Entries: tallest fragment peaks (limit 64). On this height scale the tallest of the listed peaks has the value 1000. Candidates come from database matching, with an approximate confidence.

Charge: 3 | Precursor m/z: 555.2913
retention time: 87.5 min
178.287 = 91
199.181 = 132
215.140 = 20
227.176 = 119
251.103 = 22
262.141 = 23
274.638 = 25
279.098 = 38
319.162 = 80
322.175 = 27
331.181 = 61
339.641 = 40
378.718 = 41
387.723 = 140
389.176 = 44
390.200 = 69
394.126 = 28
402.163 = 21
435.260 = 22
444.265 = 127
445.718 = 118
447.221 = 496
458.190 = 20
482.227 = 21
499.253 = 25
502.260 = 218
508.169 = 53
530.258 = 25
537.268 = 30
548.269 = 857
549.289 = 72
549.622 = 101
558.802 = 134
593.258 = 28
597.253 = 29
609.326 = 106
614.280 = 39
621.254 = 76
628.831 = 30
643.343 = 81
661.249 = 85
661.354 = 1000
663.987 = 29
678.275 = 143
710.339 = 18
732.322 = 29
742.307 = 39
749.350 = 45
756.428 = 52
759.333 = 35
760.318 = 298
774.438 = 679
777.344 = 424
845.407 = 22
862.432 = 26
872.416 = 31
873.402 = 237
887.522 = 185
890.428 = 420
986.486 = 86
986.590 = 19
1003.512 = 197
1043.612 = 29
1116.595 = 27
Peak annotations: 661.354 is y7, 548.269 is y6, 774.438 is y8, 447.221 is y5, 777.344 is b7, 890.428 is b8, 760.318 is b7-NH3, 873.402 is b8-NH3, 1003.512 is b9, 887.522 is y9, 678.275 is b6, 387.723 is y8++, 199.181 is int II-CO, 444.265 is y9++, 227.176 is int II, 549.622 is p-H2O+++ M+1, 986.486 is b9-NH3, 661.249 is b6-NH3, 643.343 is y7-H2O, 319.162 is y3, 621.254 is b5, 549.289 is p-H2O+++, 390.200 is y4, 331.181 is y7++, 508.169 is b4, 756.428 is y8-H2O, 749.350 is a7, 378.718 is y8-H2O++, 279.098 is b2, 759.333 is b7-H2O, 872.416 is b8-H2O, 1043.612 is y11, 394.126 is b3, 593.258 is a5, 322.175 is y7-H2O++, 1116.595 is b10, 862.432 is a8, 274.638 is y6++, 530.258 is y6-H2O, 262.141 is y2, 251.103 is a2, 435.260 is y9-H2O++, 215.140 is int LT, 458.190 is int DDNI, 986.590 is y10
Likeliest peptide: YDDNIGVIILTGAGDK [99%]
Modified residues: none; Formula: C73H118N18O26; Calculated monoisotopic mass: 1662.8465 Da; Precursor mass error: +3.4 ppm; Explained intensity: 86%; Bond coverage: 13 of 15; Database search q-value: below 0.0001; Measured neutral mass: 1662.852 Da; Order not fixed by the main ion series: Y1-D2, D15-K16

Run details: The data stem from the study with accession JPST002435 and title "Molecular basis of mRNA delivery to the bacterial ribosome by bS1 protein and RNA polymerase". organism=Escherichia coli. Conditions of this sample: fraction: peptide SEC fraction 10. Digestion of the proteins employed trypsin. Mass spectrometer: Orbitrap Fusion Lumos. Fragmentation method: HCD.